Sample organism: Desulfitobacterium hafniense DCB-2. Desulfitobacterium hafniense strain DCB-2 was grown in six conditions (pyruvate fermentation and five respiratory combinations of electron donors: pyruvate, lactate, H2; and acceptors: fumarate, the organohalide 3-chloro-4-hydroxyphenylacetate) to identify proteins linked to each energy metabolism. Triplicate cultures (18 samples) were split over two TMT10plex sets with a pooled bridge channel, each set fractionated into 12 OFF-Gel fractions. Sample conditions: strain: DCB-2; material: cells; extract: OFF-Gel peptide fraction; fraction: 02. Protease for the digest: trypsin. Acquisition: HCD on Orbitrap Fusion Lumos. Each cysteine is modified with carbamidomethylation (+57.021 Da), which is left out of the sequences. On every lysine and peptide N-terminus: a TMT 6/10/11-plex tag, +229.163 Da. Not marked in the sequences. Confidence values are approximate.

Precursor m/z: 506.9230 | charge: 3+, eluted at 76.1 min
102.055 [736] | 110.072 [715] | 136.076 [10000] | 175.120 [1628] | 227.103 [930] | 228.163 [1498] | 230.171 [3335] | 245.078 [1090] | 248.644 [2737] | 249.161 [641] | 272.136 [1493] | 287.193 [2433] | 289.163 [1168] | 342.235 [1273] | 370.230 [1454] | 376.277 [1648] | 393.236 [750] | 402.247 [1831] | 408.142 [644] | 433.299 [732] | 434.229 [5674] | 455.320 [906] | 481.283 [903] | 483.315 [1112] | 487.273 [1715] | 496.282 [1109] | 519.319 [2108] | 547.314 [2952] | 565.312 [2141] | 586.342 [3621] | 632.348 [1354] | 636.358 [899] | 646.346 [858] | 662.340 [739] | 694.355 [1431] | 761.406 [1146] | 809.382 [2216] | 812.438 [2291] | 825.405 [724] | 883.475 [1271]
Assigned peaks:
immonium E	102.06
immonium Y	136.08
y1	175.12
tag ion	230.17
internal-DE	245.08
y2-17	272.14
b1	287.19
y2	289.16
b2-64	370.23
y3	402.25
internal-YDE	408.14
b2	434.23
b3-64	483.32
a3	519.32
b3	547.31
y4	565.31
y5	694.36
b5-64	761.41
y6	809.38
b5	825.41
Peptide: GM(+15.99)IYDEYINR 0.99
PTMs: oxidation on M2
Theoretical neutral mass: 1517.7387 Da
Matched intensity: 63%
Backbone bonds with an ion: 9 of 9
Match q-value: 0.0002
Protein match: Transcription termination/antitermination protein NusA (nusA, B8FR09)
Protein positions: 124-133
Order taken from the database: none